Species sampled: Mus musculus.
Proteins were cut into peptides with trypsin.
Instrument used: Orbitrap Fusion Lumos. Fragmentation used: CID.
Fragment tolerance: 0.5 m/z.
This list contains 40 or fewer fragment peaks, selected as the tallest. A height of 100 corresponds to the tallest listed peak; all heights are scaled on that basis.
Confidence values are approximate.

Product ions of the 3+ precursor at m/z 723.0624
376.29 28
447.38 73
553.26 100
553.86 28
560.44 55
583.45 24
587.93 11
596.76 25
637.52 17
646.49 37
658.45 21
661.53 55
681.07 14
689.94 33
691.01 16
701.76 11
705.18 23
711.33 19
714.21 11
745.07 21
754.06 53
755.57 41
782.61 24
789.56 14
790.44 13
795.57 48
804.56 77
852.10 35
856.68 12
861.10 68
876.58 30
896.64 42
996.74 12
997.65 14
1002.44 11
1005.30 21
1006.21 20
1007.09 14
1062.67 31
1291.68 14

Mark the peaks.
| m/z | ion |
|---|---|
| 376.29 | y1 |
| 447.38 | y2 |
| 553.26 | b7^2 |
| 560.44 | y3 |
| 587.93 | b8-18^2 |
| 596.76 | b8^2 |
| 637.52 | b9-18^2 |
| 646.49 | b9^2 |
| 661.53 | y4 |
| 681.07 | b10-18^2 or y11-17^2 |
| 745.07 | b11-18^2 or y12-18^2 |
| 754.06 | y12^2 or b11^2 |
| 789.56 | y5 |
| 795.57 | b12-18^2 |
| 804.56 | b12^2 |
| 852.10 | b13-18^2 |
| 861.10 | b13^2 |
| 876.58 | y6 |
| 896.64 | b14^2 |
| 1062.67 | y8 |
| 1291.68 | b9 |

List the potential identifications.
(+229.16)-RFQEEADSVSQTLAK(+229.16), probability 0.99

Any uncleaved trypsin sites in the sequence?
1, after R1.

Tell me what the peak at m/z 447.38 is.
mz=447.38; ion=y2; description=the last 2 residues (AK), charge 1+

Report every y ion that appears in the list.
y1, y2, y3, y4, y5, y6 and y8.